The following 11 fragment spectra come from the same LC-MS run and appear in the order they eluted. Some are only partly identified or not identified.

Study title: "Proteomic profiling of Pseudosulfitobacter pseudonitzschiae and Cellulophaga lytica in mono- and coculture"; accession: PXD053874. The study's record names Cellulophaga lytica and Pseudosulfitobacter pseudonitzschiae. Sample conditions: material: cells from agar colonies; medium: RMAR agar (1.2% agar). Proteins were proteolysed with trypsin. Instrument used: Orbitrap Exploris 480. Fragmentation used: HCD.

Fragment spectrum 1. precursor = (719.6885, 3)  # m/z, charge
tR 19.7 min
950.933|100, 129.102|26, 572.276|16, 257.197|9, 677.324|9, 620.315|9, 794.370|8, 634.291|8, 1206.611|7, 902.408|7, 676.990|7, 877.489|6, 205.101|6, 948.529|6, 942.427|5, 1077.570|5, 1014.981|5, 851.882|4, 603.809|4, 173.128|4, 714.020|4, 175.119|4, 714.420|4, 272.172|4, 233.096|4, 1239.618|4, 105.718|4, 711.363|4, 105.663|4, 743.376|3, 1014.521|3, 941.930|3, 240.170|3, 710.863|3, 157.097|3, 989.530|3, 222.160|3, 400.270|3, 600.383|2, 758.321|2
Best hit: KKPTDLSEDERDYYLER
Reliability: high
Lower-ranked matches: none found
Error: +2.4 ppm
Bonds covered: 9 of 16
Taxon: Cellulophaga lytica
Fragment assignments:
950.933|100 = y15²⁺, 129.102|26 = b2²⁺, 572.276|16 = b10²⁺, 257.197|9 = b2, 677.324|9 = y16³⁺ M+1, 620.315|9 = unknown, 794.370|8 = y12²⁺, 634.291|8 = y15³⁺, 1206.611|7 = unknown, 902.408|7 = y14²⁺, 676.990|7 = y16³⁺, 877.489|6 = unknown, 205.101|6 = unknown, 948.529|6 = unknown, 942.427|5 = y15-NH3²⁺, 1077.570|5 = unknown, 1014.981|5 = y16²⁺, 851.882|4 = y13²⁺, 603.809|4 = unknown, 173.128|4 = unknown, 714.020|4 = unknown, 175.119|4 = y1, 714.420|4 = unknown, 272.172|4 = unknown, 233.096|4 = unknown, 1239.618|4 = unknown, 105.718|4 = unknown, 711.363|4 = unknown, 105.663|4 = unknown, 743.376|3 = y5, 1014.521|3 = b9, 941.930|3 = y15-H2O²⁺, 240.170|3 = b2-NH3, 710.863|3 = unknown, 157.097|3 = unknown, 989.530|3 = unknown, 222.160|3 = unknown, 400.270|3 = unknown, 600.383|2 = unknown, 758.321|2 = unknown
Probable second peptide in the scan: TMEEAYNSIKPR [z=2] - 233.096 b2 | 272.172 y2 | 400.270 y3 | 600.383 y5 | 877.489 y7 | 948.529 y8 | 1077.570 y9 | 1206.611 y10

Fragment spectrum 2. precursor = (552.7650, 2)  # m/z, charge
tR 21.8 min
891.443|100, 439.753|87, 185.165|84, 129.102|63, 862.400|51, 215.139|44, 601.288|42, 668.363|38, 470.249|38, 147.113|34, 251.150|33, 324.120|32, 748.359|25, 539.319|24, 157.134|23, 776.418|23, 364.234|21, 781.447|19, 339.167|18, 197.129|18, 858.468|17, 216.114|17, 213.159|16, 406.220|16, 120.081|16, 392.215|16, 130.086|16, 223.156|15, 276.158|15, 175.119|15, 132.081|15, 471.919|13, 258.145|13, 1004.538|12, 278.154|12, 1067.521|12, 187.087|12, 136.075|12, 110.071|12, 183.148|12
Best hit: EINFMGTHR
Reliability: fairly high
Lower-ranked matches: none found
Error: -2.5 ppm
Bonds covered: 5 of 8
Taxon: Cellulophaga lytica
Fragment assignments:
891.443|100 = unknown, 439.753|87 = unknown, 185.165|84 = unknown, 129.102|63 = unknown, 862.400|51 = y7, 215.139|44 = a2, 601.288|42 = y5, 668.363|38 = unknown, 470.249|38 = y4, 147.113|34 = unknown, 251.150|33 = unknown, 324.120|32 = unknown, 748.359|25 = y6, 539.319|24 = unknown, 157.134|23 = unknown, 776.418|23 = unknown, 364.234|21 = unknown, 781.447|19 = unknown, 339.167|18 = b3-H2O, 197.129|18 = unknown, 858.468|17 = unknown, 216.114|17 = unknown, 213.159|16 = unknown, 406.220|16 = unknown, 120.081|16 = imm(F), 392.215|16 = unknown, 130.086|16 = unknown, 223.156|15 = unknown, 276.158|15 = unknown, 175.119|15 = y1, 132.081|15 = unknown, 471.919|13 = unknown, 258.145|13 = unknown, 1004.538|12 = unknown, 278.154|12 = unknown, 1067.521|12 = unknown, 187.087|12 = unknown, 136.075|12 = unknown, 110.071|12 = imm(H), 183.148|12 = unknown

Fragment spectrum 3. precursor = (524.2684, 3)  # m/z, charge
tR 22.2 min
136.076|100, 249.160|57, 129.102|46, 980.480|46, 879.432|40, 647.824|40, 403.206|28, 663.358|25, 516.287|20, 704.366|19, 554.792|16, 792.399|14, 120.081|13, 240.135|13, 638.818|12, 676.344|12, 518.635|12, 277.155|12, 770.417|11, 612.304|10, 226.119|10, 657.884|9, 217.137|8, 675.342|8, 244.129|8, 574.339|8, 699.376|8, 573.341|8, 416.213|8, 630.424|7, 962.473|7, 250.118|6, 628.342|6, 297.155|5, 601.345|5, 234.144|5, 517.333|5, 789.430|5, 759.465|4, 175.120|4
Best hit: YLADKTSEFINNR
Reliability: high
Lower-ranked matches: none found
Error: +3.0 ppm
Bonds covered: 11 of 12
Taxon: Cellulophaga lytica
Fragment assignments:
136.076|100 = imm(Y), 249.160|57 = a2, 129.102|46 = unknown, 980.480|46 = y8, 879.432|40 = y7, 647.824|40 = y11²⁺, 403.206|28 = y3, 663.358|25 = y5, 516.287|20 = y4, 704.366|19 = y12²⁺, 554.792|16 = y9²⁺, 792.399|14 = y6, 120.081|13 = imm(F), 240.135|13 = unknown, 638.818|12 = y11-H2O²⁺, 676.344|12 = unknown, 518.635|12 = unknown, 277.155|12 = b2, 770.417|11 = unknown, 612.304|10 = y10²⁺, 226.119|10 = unknown, 657.884|9 = unknown, 217.137|8 = unknown, 675.342|8 = b6-NH3, 244.129|8 = int. DK, 574.339|8 = unknown, 699.376|8 = unknown, 573.341|8 = unknown, 416.213|8 = int. ADKT, 630.424|7 = unknown, 962.473|7 = y8-H2O, 250.118|6 = unknown, 628.342|6 = unknown, 297.155|5 = unknown, 601.345|5 = unknown, 234.144|5 = unknown, 517.333|5 = unknown, 789.430|5 = unknown, 759.465|4 = unknown, 175.120|4 = y1

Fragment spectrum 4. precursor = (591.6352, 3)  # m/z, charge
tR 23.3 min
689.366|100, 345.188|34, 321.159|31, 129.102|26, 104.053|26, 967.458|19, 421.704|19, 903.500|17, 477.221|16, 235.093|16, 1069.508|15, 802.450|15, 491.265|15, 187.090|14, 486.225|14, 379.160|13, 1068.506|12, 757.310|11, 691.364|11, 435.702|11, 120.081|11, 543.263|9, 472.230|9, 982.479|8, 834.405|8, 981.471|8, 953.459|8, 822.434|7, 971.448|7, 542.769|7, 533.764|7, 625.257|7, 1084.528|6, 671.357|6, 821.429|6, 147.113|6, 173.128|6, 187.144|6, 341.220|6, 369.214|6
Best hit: MMDKHNITLPTGIC[+71.0371]K
Reliability: fairly high
Lower-ranked matches: none found
Taxon: Cellulophaga lytica
Fragment assignments:
689.366|100 = y6, 345.188|34 = y6²⁺, 321.159|31 = y2, 129.102|26 = y1-H2O, 104.053|26 = imm(M), 967.458|19 = unknown, 421.704|19 = unknown, 903.500|17 = y8, 477.221|16 = b8-H2O²⁺, 235.093|16 = a2, 1069.508|15 = unknown, 802.450|15 = y7, 491.265|15 = y4, 187.090|14 = unknown, 486.225|14 = b8²⁺, 379.160|13 = b6²⁺, 1068.506|12 = unknown, 757.310|11 = b6, 691.364|11 = unknown, 435.702|11 = b7²⁺, 120.081|11 = unknown, 543.263|9 = int. PTGIC[+71.0371], 472.230|9 = unknown, 982.479|8 = unknown, 834.405|8 = unknown, 981.471|8 = unknown, 953.459|8 = unknown, 822.434|7 = unknown, 971.448|7 = b8, 542.769|7 = b9²⁺, 533.764|7 = b9-H2O²⁺, 625.257|7 = b5-H2O, 1084.528|6 = b9, 671.357|6 = y6-H2O, 821.429|6 = y14²⁺, 147.113|6 = y1, 173.128|6 = unknown, 187.144|6 = unknown, 341.220|6 = unknown, 369.214|6 = int. LPTG

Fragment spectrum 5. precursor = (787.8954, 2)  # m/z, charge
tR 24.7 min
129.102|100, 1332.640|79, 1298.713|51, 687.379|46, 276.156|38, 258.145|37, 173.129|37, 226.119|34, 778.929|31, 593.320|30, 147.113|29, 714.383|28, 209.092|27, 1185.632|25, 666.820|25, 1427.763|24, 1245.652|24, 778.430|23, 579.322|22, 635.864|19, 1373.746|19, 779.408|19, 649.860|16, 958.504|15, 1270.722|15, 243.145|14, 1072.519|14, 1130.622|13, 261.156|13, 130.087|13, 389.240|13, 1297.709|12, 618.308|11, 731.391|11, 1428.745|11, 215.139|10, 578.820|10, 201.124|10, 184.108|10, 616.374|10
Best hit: NKPDQNFIDEINK
Reliability: high
Lower-ranked matches: none found
Error: +1.7 ppm
Bonds covered: 6 of 12
Taxon: Cellulophaga lytica
Fragment assignments:
129.102|100 = y1-H2O, 1332.640|79 = y11, 1298.713|51 = unknown, 687.379|46 = unknown, 276.156|38 = unknown, 258.145|37 = unknown, 173.129|37 = unknown, 226.119|34 = b2-NH3, 778.929|31 = unknown, 593.320|30 = unknown, 147.113|29 = y1, 714.383|28 = unknown, 209.092|27 = unknown, 1185.632|25 = unknown, 666.820|25 = y11²⁺, 1427.763|24 = unknown, 1245.652|24 = unknown, 778.430|23 = unknown, 579.322|22 = unknown, 635.864|19 = unknown, 1373.746|19 = unknown, 779.408|19 = unknown, 649.860|16 = unknown, 958.504|15 = unknown, 1270.722|15 = unknown, 243.145|14 = b2, 1072.519|14 = b9, 1130.622|13 = unknown, 261.156|13 = y2, 130.087|13 = y1-NH3, 389.240|13 = unknown, 1297.709|12 = unknown, 618.308|11 = y5, 731.391|11 = y6, 1428.745|11 = unknown, 215.139|10 = unknown, 578.820|10 = unknown, 201.124|10 = unknown, 184.108|10 = unknown, 616.374|10 = unknown

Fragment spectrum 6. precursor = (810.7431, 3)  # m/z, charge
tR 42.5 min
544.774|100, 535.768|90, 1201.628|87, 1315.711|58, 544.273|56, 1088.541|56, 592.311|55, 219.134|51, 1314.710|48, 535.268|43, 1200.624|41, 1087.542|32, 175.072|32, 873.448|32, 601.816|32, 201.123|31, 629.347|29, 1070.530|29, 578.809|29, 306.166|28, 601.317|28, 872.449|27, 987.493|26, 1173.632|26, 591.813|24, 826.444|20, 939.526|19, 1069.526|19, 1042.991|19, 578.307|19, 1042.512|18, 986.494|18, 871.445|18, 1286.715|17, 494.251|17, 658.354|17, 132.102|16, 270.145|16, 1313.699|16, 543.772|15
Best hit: VDMDSRDFGVGAQILHDLNISK
Reliability: low
Lower-ranked matches: none found
Fragment assignments:
544.774|100 = unknown, 535.768|90 = unknown, 1201.628|87 = unknown, 1315.711|58 = unknown, 544.273|56 = unknown, 1088.541|56 = unknown, 592.311|55 = unknown, 219.134|51 = unknown, 1314.710|48 = unknown, 535.268|43 = unknown, 1200.624|41 = unknown, 1087.542|32 = unknown, 175.072|32 = unknown, 873.448|32 = unknown, 601.816|32 = unknown, 201.123|31 = unknown, 629.347|29 = unknown, 1070.530|29 = unknown, 578.809|29 = unknown, 306.166|28 = unknown, 601.317|28 = unknown, 872.449|27 = unknown, 987.493|26 = unknown, 1173.632|26 = unknown, 591.813|24 = unknown, 826.444|20 = y7, 939.526|19 = y8, 1069.526|19 = unknown, 1042.991|19 = unknown, 578.307|19 = unknown, 1042.512|18 = b19²⁺, 986.494|18 = unknown, 871.445|18 = unknown, 1286.715|17 = unknown, 494.251|17 = unknown, 658.354|17 = unknown, 132.102|16 = unknown, 270.145|16 = unknown, 1313.699|16 = unknown, 543.772|15 = unknown

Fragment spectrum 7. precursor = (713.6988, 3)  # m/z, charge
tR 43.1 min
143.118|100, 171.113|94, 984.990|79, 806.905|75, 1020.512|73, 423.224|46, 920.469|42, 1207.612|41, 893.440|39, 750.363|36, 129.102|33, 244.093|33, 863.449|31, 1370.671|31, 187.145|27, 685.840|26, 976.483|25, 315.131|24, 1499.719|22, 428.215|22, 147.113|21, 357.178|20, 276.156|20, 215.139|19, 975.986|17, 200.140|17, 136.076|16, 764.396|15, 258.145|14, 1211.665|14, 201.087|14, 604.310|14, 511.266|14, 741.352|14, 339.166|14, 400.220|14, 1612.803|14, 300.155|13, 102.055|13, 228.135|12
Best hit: VAENILEYWKENNIFEK
Reliability: high
Lower-ranked matches: none found
Error: +2.9 ppm
Bonds covered: 14 of 16
Taxon: Cellulophaga lytica
Fragment assignments:
143.118|100 = a2, 171.113|94 = b2, 984.990|79 = y15²⁺, 806.905|75 = y12²⁺, 1020.512|73 = y16²⁺, 423.224|46 = y3, 920.469|42 = y14²⁺, 1207.612|41 = y9, 893.440|39 = y7, 750.363|36 = y11²⁺, 129.102|33 = y1-H2O, 244.093|33 = int. EN, 863.449|31 = y13²⁺, 1370.671|31 = y10, 187.145|27 = unknown, 685.840|26 = y10²⁺, 976.483|25 = y15-NH3²⁺, 315.131|24 = int. AEN, 1499.719|22 = y11, 428.215|22 = int. AENI, 147.113|21 = y1, 357.178|20 = int. ENI, 276.156|20 = y2, 215.139|19 = unknown, 975.986|17 = y15-H2O²⁺, 200.140|17 = int. NI-CO, 136.076|16 = imm(Y), 764.396|15 = y6, 258.145|14 = y2-H2O, 1211.665|14 = unknown, 201.087|14 = int. AE, 604.310|14 = y9²⁺, 511.266|14 = y8²⁺, 741.352|14 = y11-H2O²⁺, 339.166|14 = int. ENI-H2O, 400.220|14 = unknown, 1612.803|14 = y12, 300.155|13 = b3, 102.055|13 = imm(E), 228.135|12 = int. NI

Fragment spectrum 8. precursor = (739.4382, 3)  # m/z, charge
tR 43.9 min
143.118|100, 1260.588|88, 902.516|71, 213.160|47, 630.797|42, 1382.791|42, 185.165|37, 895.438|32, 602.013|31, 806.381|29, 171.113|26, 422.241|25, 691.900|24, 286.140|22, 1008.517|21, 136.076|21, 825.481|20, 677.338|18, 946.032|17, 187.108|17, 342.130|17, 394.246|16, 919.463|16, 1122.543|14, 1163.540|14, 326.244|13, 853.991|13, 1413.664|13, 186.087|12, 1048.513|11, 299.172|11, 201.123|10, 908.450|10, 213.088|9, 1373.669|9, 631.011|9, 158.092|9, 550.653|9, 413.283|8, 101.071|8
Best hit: IVLSPGPGIPDEAGLLKDIIAK
Reliability: fairly high
Lower-ranked matches: none found
Error: +4.5 ppm
Bonds covered: 6 of 21
Taxon: Cellulophaga lytica
Fragment assignments:
143.118|100 = unknown, 1260.588|88 = unknown, 902.516|71 = y18²⁺, 213.160|47 = b2, 630.797|42 = unknown, 1382.791|42 = y13, 185.165|37 = a2, 895.438|32 = unknown, 602.013|31 = unknown, 806.381|29 = unknown, 171.113|26 = unknown, 422.241|25 = int. PGPGI, 691.900|24 = y13²⁺, 286.140|22 = unknown, 1008.517|21 = unknown, 136.076|21 = unknown, 825.481|20 = y16²⁺, 677.338|18 = unknown, 946.032|17 = y19²⁺, 187.108|17 = unknown, 342.130|17 = int. PDE, 394.246|16 = unknown, 919.463|16 = unknown, 1122.543|14 = unknown, 1163.540|14 = unknown, 326.244|13 = b3, 853.991|13 = y17²⁺, 1413.664|13 = unknown, 186.087|12 = unknown, 1048.513|11 = unknown, 299.172|11 = unknown, 201.123|10 = y2-NH3, 908.450|10 = unknown, 213.088|9 = unknown, 1373.669|9 = unknown, 631.011|9 = unknown, 158.092|9 = unknown, 550.653|9 = unknown, 413.283|8 = unknown, 101.071|8 = unknown

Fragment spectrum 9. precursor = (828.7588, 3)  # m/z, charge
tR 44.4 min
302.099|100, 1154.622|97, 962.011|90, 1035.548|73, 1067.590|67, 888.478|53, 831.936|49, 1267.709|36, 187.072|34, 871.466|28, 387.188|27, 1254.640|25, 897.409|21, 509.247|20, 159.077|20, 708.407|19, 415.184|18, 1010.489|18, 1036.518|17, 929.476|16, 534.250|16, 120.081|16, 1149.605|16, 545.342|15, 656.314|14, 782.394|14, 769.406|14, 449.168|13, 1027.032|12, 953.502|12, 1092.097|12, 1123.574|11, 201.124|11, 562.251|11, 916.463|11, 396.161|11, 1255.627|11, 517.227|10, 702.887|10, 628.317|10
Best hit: GEDLFFLSNGHISPVYYSVLAR
Reliability: high
Lower-ranked matches: none found
Error: +2.4 ppm
Bonds covered: 13 of 21
Taxon: Cellulophaga lytica
Fragment assignments:
302.099|100 = b3, 1154.622|97 = y10, 962.011|90 = y17²⁺, 1035.548|73 = y18²⁺, 1067.590|67 = y9, 888.478|53 = y16²⁺, 831.936|49 = y15²⁺, 1267.709|36 = y11, 187.072|34 = b2, 871.466|28 = y7, 387.188|27 = a4, 1254.640|25 = unknown, 897.409|21 = unknown, 509.247|20 = unknown, 159.077|20 = a2, 708.407|19 = y6, 415.184|18 = b4, 1010.489|18 = unknown, 1036.518|17 = unknown, 929.476|16 = unknown, 534.250|16 = unknown, 120.081|16 = imm(F), 1149.605|16 = y20²⁺, 545.342|15 = y5, 656.314|14 = unknown, 782.394|14 = unknown, 769.406|14 = unknown, 449.168|13 = unknown, 1027.032|12 = y18-NH3²⁺, 953.502|12 = unknown, 1092.097|12 = y19²⁺, 1123.574|11 = unknown, 201.124|11 = int. LS, 562.251|11 = b5, 916.463|11 = unknown, 396.161|11 = int. SNGH, 1255.627|11 = unknown, 517.227|10 = unknown, 702.887|10 = y12²⁺, 628.317|10 = unknown

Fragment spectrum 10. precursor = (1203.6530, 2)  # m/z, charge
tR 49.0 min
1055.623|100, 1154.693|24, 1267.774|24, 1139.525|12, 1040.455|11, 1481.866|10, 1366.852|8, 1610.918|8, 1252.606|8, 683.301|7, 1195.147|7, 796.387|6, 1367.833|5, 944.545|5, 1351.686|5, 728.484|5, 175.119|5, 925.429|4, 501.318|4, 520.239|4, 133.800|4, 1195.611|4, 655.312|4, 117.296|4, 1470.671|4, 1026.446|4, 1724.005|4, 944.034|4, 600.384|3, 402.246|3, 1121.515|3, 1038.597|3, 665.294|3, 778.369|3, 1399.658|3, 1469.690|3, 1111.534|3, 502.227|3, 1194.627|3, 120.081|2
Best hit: LGFSDYLEDVLVPTEKVVQVR
Reliability: high
Lower-ranked matches: none found
Error: +3.0 ppm
Bonds covered: 13 of 20
Taxon: Cellulophaga lytica
Fragment assignments:
1055.623|100 = y9, 1154.693|24 = y10, 1267.774|24 = y11, 1139.525|12 = b10, 1040.455|11 = b9, 1481.866|10 = y13, 1366.852|8 = y12, 1610.918|8 = y14, 1252.606|8 = b11, 683.301|7 = b6, 1195.147|7 = precursor-NH3²⁺, 796.387|6 = b7, 1367.833|5 = unknown, 944.545|5 = unknown, 1351.686|5 = b12, 728.484|5 = y6, 175.119|5 = y1, 925.429|4 = b8, 501.318|4 = y4, 520.239|4 = b5, 133.800|4 = unknown, 1195.611|4 = unknown, 655.312|4 = a6, 117.296|4 = unknown, 1470.671|4 = unknown, 1026.446|4 = unknown, 1724.005|4 = y15, 944.034|4 = y16²⁺, 600.384|3 = y5, 402.246|3 = y3, 1121.515|3 = b10-H2O, 1038.597|3 = y9-NH3, 665.294|3 = b6-H2O, 778.369|3 = b7-H2O, 1399.658|3 = unknown, 1469.690|3 = unknown, 1111.534|3 = a10, 502.227|3 = b5-H2O, 1194.627|3 = precursor-H2O²⁺, 120.081|2 = imm(F)

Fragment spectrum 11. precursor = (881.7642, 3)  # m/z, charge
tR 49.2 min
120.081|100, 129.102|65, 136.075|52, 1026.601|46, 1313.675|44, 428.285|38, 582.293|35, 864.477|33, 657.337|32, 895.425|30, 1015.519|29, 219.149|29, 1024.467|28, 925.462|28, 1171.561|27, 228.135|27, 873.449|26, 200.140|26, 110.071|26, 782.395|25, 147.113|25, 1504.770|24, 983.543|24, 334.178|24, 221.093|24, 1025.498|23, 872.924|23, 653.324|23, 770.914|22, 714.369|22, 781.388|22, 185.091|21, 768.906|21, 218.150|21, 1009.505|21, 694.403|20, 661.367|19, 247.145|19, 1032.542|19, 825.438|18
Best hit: GYIFTISSLAGTNFFENGAAYNASK
Reliability: fairly high
Lower-ranked matches: none found
Error: +2.1 ppm
Bonds covered: 9 of 24
Taxon: Cellulophaga lytica
Fragment assignments:
120.081|100 = imm(F), 129.102|65 = y1-H2O, 136.075|52 = imm(Y), 1026.601|46 = unknown, 1313.675|44 = unknown, 428.285|38 = unknown, 582.293|35 = b5, 864.477|33 = unknown, 657.337|32 = unknown, 895.425|30 = y9, 1015.519|29 = unknown, 219.149|29 = unknown, 1024.467|28 = y10, 925.462|28 = unknown, 1171.561|27 = unknown, 228.135|27 = unknown, 873.449|26 = unknown, 200.140|26 = unknown, 110.071|26 = unknown, 782.395|25 = b7, 147.113|25 = y1, 1504.770|24 = unknown, 983.543|24 = unknown, 334.178|24 = b3, 221.093|24 = b2, 1025.498|23 = unknown, 872.924|23 = unknown, 653.324|23 = y6, 770.914|22 = unknown, 714.369|22 = unknown, 781.388|22 = y8, 185.091|21 = unknown, 768.906|21 = unknown, 218.150|21 = unknown, 1009.505|21 = unknown, 694.403|20 = unknown, 661.367|19 = unknown, 247.145|19 = unknown, 1032.542|19 = unknown, 825.438|18 = unknown